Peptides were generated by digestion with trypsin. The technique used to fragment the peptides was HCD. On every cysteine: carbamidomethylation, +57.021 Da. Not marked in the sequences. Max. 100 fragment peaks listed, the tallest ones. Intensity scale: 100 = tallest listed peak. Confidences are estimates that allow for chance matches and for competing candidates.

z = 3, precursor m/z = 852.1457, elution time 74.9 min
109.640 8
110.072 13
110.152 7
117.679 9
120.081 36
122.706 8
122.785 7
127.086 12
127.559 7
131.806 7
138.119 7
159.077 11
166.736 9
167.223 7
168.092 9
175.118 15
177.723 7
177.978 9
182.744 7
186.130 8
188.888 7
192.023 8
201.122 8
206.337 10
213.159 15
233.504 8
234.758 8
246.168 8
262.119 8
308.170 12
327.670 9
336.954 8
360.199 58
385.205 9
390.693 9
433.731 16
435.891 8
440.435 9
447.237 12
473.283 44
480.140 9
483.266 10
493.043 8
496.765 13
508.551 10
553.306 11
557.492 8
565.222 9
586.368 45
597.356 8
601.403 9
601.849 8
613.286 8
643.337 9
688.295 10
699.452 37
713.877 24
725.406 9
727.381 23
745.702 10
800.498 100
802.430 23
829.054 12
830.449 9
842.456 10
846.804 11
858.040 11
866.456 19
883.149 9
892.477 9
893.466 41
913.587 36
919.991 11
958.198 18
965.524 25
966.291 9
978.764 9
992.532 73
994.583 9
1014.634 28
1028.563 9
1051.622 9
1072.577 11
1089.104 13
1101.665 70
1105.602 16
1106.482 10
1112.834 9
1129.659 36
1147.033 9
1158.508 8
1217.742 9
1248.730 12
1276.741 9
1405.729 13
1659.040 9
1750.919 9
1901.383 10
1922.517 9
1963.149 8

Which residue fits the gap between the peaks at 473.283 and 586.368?
The step is 113.085; leucine or isoleucine (L/I) has residue mass 113.084 and matches it.

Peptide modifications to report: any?
Yes. To be listed: carbamylation on the N-terminus.

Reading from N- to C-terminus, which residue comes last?
Arginine (R)

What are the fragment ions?
175.118: y1+ | 360.199: y3+ | 473.283: y4+ | 586.368: y5+ | 699.452: y6+ | 800.498: y7+ | 913.587: y8+ | 1014.634: y9+ | 1101.665: y10+ | 1248.730: y11+ | 725.406: y13++ | 390.693: b7++ | 893.466: b8+ | 447.237: b8++ | 992.532: b9+ | 496.765: b9++ | 1105.602: b10+ | 553.306: b10++ | 727.381: b13++ | 919.991: b17-NH3++ | 1089.104: b20-H2O++ | 201.122: internal LS | 213.159: internal LV | 262.119: internal NF | 110.072: immonium H | 120.081: immonium F

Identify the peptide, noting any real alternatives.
{"[+43.0058]-GLHLNMALVLSNFSTLTLLLGQR": 0.99}

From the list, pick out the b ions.
b7, b8, b9, b10 and b13.

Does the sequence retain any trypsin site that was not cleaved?
None.

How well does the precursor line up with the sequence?
The theoretical m/z is 852.1440, which gives an error of +2.0 ppm.

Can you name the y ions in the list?
y1, y3, y4, y5, y6, y7, y8, y9, y10, y11 and y13.